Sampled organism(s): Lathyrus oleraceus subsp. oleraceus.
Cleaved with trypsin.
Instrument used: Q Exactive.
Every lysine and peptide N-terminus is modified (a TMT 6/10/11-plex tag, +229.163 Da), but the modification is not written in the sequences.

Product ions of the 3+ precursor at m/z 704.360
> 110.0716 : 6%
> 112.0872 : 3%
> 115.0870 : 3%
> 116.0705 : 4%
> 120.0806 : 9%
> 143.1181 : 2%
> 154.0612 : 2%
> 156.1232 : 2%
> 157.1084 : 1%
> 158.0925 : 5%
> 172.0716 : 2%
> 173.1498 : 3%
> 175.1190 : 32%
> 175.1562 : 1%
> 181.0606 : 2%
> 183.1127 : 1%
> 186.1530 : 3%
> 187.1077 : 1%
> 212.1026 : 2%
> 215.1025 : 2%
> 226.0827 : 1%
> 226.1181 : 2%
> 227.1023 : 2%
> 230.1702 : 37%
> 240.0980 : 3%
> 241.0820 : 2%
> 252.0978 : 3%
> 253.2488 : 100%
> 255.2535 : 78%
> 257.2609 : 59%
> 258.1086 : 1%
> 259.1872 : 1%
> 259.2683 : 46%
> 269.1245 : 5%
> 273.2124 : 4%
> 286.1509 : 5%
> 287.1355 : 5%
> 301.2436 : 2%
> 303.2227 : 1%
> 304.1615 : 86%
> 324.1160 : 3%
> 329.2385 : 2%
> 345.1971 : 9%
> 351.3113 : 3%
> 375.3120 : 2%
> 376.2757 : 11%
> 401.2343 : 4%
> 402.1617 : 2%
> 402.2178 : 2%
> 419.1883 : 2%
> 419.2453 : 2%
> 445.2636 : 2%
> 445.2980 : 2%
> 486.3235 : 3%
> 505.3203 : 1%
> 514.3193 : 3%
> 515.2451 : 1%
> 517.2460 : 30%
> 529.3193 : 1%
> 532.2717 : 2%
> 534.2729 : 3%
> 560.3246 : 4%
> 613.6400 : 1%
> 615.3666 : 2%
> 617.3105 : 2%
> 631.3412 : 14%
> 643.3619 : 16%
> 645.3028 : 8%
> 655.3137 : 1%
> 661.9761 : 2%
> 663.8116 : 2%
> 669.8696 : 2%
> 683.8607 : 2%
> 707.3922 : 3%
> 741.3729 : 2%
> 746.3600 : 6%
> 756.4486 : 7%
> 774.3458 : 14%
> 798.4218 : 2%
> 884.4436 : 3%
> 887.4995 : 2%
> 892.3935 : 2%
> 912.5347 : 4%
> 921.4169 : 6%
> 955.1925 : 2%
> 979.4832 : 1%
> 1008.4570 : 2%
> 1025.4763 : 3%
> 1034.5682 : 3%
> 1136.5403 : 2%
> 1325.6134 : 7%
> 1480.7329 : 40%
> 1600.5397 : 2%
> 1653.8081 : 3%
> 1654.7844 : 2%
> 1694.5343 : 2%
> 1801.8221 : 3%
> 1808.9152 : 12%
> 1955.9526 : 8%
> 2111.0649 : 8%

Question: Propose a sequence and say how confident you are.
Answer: DGDQEFSKDVLDER (very high)

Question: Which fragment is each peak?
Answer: 112.0872 imm R-NH3, 120.0806 imm F, 157.1084 y1-H2O, 158.0925 y1-NH3, 175.1190 y1, 230.1702 tag ion, 286.1509 y2-H2O, 287.1355 y2-NH3, 304.1615 y2, 345.1971 b1, 402.1617 y3-NH3, 402.2178 b2, 419.1883 y3, 515.2451 y4-NH3, 517.2460 b3, 532.2717 y4, 560.3246 internal SKD, 617.3105 a4, 631.3412 y5, 645.3028 b4, 707.3922 internal FSKD, 774.3458 b5, 921.4169 b6, 1480.7329 b9, 2111.0649 p

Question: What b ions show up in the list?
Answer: b1, b2, b3, b4, b5, b6 and b9.

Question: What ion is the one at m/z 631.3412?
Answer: m/z 631.3412 corresponds to y5, i.e. the last 5 residues (VLDER), charge 1+.

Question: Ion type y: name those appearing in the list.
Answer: y1, y2, y3, y4 and y5.

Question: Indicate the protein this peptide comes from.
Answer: PP2A regulatory subunit TAP46 (KIW84_052367, A0A9D5AET3, Pisum sativum), residues 228 to 241.